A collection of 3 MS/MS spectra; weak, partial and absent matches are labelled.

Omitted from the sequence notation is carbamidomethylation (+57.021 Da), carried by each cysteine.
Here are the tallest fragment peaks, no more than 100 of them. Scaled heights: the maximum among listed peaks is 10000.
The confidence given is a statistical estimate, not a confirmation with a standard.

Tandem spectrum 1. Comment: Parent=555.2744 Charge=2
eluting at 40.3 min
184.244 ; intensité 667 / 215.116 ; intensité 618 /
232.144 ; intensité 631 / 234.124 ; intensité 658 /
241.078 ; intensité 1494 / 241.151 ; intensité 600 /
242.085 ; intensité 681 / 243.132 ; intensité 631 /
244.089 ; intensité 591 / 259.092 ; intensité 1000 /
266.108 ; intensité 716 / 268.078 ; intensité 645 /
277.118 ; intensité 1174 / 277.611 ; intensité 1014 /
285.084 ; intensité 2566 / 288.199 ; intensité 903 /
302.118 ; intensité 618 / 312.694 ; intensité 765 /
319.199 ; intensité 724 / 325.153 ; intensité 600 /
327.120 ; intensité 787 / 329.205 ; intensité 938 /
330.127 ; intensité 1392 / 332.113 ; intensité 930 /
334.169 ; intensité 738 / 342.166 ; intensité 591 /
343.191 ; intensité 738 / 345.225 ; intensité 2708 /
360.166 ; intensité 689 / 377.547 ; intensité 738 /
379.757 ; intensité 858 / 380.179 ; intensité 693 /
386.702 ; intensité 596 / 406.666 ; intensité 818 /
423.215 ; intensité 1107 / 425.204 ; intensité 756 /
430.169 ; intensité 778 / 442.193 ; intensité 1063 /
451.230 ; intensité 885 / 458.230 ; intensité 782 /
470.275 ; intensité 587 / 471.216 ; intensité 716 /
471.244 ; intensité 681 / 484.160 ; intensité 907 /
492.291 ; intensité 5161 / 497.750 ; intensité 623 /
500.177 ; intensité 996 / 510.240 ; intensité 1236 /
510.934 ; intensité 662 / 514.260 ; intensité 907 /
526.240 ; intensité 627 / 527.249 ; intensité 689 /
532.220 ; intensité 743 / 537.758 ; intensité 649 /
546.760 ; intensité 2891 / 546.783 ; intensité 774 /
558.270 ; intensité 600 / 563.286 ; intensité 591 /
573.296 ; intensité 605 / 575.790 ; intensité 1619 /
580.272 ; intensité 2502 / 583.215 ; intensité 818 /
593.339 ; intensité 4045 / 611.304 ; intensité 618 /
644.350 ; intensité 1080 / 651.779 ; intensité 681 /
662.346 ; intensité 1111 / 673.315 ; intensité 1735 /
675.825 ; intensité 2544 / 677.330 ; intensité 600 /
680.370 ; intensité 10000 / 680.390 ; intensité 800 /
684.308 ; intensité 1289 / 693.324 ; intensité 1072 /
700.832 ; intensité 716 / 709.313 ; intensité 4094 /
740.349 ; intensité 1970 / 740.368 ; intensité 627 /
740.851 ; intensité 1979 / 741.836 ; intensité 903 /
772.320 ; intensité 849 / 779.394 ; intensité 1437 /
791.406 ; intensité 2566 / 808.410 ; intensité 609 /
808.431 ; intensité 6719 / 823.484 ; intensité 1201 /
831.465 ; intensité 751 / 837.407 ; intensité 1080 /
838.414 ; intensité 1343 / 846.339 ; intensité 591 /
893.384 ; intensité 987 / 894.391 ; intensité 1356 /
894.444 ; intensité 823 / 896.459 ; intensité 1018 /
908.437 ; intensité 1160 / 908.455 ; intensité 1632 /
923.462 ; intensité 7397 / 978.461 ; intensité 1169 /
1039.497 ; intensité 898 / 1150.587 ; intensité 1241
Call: WDQSTFIGR
ID confidence: very strong, 99%
Modified residues: none | Formula: C50H72N14O15 | Residues whose order the peaks leave open: G8-R9
Assigned peaks: [(232.144, "y2"), (345.225, "y3"), (492.291, "y4"), (593.339, "y5"), (680.370, "y6"), (808.431, "y7"), (923.462, "y8"), (302.118, "b2"), (430.169, "b3"), (215.116, "y2-NH3"), (791.406, "y7-NH3"), (500.177, "b4-NH3"), (546.760, "precursor-NH3++")]
Another precursor seems to contribute: ALEEALEAKEEFER (3+, m/z 555.28): y3 451.230, y4 580.272, y5 709.313, y6 837.407

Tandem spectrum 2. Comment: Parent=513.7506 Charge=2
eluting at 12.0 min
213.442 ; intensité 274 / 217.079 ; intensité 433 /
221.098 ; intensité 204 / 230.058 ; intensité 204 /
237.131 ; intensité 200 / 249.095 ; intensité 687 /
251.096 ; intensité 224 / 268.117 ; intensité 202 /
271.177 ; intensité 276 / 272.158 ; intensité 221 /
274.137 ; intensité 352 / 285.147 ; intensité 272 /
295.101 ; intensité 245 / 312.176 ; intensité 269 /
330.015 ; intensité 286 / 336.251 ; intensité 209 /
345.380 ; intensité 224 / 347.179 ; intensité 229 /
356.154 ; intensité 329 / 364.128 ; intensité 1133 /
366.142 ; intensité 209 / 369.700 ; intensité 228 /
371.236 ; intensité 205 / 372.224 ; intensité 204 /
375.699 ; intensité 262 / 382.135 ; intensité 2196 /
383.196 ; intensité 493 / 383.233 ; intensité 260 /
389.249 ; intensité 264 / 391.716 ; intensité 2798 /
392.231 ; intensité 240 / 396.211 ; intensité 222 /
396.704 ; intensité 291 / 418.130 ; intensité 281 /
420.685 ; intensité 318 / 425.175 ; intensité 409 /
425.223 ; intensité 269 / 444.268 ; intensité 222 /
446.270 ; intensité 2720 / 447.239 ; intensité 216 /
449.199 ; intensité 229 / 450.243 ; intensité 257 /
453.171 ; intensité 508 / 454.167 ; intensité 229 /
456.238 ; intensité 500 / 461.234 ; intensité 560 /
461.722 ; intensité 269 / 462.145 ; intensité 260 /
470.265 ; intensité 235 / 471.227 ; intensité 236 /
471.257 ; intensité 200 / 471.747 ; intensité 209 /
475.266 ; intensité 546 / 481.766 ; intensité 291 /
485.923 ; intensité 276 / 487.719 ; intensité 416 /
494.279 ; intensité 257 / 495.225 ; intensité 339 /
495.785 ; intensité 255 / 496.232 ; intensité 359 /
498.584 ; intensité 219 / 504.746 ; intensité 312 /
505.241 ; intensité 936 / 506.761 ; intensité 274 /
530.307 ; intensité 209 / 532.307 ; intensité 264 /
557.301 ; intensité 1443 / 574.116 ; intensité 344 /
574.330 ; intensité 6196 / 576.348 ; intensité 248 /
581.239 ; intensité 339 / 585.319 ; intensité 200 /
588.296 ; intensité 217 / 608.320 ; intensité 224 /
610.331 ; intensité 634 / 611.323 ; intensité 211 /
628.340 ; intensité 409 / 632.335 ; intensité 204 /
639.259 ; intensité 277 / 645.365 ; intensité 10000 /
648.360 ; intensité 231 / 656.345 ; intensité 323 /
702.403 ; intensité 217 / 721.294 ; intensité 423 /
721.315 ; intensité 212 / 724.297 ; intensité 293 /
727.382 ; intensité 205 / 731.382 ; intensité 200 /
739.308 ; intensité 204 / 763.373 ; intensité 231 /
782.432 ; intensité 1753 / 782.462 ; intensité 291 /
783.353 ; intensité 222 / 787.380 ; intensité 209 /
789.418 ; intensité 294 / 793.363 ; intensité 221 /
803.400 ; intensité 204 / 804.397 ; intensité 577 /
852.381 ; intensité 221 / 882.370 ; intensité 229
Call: MAYSQGGGKK
ID confidence: moderate, 70%
Assigned peaks: [(389.249, "y4"), (446.270, "y5"), (574.330, "y6"), (366.142, "b3"), (453.171, "b4"), (581.239, "b5"), (371.236, "y4-H2O"), (372.224, "y4-NH3"), (557.301, "y6-NH3"), (504.746, "precursor-H2O++"), (505.241, "precursor-NH3++")]

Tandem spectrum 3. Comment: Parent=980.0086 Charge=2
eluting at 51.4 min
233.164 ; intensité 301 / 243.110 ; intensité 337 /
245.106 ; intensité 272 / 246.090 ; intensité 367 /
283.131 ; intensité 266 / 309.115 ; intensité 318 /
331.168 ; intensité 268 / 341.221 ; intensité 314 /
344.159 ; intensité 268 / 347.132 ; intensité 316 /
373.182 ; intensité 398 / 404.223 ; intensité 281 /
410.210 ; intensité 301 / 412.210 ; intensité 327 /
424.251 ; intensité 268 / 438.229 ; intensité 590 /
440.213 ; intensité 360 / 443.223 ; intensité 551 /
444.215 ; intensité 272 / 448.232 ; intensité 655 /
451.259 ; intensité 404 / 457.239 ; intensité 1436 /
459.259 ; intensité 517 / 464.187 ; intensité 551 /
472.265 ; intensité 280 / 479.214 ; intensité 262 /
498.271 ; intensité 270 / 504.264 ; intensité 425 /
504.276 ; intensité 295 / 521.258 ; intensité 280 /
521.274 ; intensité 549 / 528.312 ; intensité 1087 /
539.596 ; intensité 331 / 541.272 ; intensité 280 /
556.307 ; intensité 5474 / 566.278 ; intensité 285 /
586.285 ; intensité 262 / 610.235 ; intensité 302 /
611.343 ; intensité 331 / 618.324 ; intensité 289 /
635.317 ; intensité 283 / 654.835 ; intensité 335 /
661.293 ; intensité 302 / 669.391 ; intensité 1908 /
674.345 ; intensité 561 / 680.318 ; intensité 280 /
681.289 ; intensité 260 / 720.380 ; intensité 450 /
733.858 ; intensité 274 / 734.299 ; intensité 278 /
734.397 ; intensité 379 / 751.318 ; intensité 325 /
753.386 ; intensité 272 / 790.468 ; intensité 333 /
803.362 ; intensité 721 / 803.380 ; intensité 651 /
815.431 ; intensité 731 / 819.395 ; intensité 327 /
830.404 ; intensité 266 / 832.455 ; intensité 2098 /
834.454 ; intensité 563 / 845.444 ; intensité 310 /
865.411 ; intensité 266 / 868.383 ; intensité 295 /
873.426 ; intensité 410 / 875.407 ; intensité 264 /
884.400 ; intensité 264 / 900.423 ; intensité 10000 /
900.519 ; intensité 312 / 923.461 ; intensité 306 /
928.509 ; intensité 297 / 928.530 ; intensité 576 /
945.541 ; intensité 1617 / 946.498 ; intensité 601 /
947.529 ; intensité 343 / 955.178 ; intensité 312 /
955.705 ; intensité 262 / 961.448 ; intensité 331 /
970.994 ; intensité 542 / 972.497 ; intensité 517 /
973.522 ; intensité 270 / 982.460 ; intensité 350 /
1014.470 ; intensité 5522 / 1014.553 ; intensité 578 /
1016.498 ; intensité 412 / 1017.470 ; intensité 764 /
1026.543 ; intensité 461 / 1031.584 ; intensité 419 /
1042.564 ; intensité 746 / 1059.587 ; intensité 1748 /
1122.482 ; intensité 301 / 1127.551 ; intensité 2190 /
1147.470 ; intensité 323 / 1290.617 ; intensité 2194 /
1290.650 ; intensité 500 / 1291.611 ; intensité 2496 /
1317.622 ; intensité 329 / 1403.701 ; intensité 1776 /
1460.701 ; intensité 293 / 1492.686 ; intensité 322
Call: ITNQVIYLNPPIEECR
ID confidence: very strong, 99%
Modified residues: only the fixed ones | Formula: C86H139N23O27S | Residues whose order the peaks leave open: T2-Q4, P11-E13, E14-R16
Assigned peaks: [(464.187, "y3"), (803.380, "y6"), (900.423, "y7"), (1014.470, "y8"), (1127.551, "y9"), (1290.617, "y10"), (1403.701, "y11"), (923.461, "y15++"), (457.239, "b4"), (556.307, "b5"), (669.391, "b6"), (832.455, "b7"), (945.541, "b8"), (1059.587, "b9"), (440.213, "b4-NH3"), (815.431, "b7-NH3"), (928.509, "b8-NH3"), (1042.564, "b9-NH3"), (528.312, "a5"), (1031.584, "a9"), (970.994, "precursor-H2O++"), (243.110, "internal NQ"), (341.221, "internal QVI"), (344.159, "internal TNQ"), (443.223, "internal TNQV"), (566.278, "internal PPIEE"), (1291.611, "y10 iso1")]

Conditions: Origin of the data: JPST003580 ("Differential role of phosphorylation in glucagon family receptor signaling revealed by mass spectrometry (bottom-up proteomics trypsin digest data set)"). The sample originates from Homo sapiens. Experimental condition: strain: FreeStyle 293-F; material: cells; treatment: glucagon (1-29); dose: 1 µM; time: 10 min. Protease used: trypsin.